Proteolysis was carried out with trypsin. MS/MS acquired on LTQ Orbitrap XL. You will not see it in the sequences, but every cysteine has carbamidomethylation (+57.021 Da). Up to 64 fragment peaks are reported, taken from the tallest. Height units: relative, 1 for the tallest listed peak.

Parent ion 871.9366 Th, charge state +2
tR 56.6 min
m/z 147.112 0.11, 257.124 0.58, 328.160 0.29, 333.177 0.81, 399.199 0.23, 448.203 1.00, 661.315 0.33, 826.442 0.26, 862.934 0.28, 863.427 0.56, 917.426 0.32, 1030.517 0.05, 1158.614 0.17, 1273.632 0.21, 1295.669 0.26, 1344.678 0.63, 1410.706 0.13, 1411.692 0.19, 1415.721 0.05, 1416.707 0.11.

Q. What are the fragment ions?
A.
m/z 147.11: y1+ +K
m/z 333.18: y3+ +GE
m/z 448.20: y4+ +N(deam)
m/z 661.32: y7+ +GGV
m/z 917.43: y10+ +NAA
m/z 1030.52: y11+ +I
m/z 1158.61: y12+ +K
m/z 1273.63: y13+ +D
m/z 1344.68: y14+ +A
m/z 1415.72: y15+ +A
m/z 257.12: b3+ +GAQ
m/z 328.16: b4+ +A
m/z 399.20: b5+ +A
m/z 826.44: b9+
m/z 1295.67: b15+
m/z 1410.71: b16+ +N(deam)
m/z 862.93: precursor-H2O++
m/z 863.43: precursor-NH3++

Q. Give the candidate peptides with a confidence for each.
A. GAQAAADKINAAGGVN(deam)GEK
Confidence in the match: 0.99

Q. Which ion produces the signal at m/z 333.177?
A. m/z 333.177 is identified as y3+, representing the last 3 residues (GEK), charge 1+.

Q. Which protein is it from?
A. Branched-chain amino acid ABC transporter, periplasmic amino acid-binding protein (BraC-like) (PP_4867, Q88DF8), residues 51 to 69.